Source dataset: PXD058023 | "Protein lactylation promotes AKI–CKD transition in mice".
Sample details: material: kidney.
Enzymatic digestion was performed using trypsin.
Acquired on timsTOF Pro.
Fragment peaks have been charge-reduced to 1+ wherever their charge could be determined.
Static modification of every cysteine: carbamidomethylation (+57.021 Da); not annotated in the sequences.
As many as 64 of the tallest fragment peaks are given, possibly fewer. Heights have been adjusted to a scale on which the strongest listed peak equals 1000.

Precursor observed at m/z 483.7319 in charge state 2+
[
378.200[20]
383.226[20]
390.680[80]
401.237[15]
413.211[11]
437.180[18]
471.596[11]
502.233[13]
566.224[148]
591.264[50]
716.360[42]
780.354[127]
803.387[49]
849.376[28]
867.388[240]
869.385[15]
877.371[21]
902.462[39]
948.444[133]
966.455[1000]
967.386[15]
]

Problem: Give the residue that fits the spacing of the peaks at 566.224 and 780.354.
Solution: The distance between the peaks is 214.130, which fits the residue mass of lysine (K) with hydroxyisobutyrylation, 214.132.

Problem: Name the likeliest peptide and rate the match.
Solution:
- VSK(+86.04)EM(+15.99)DR - 90%

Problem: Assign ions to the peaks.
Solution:
383.226	b3-18
390.680	y5^2
401.237	b3
437.180	y3
566.224	y4
716.360	y5-64
780.354	y5
803.387	y6-64
849.376	y6-18
867.388	y6
966.455	precursor

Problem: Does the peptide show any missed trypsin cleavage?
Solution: The peptide contains none.

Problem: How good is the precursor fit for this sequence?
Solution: The calculated value is m/z 483.7317, and the resulting error is +0.5 ppm.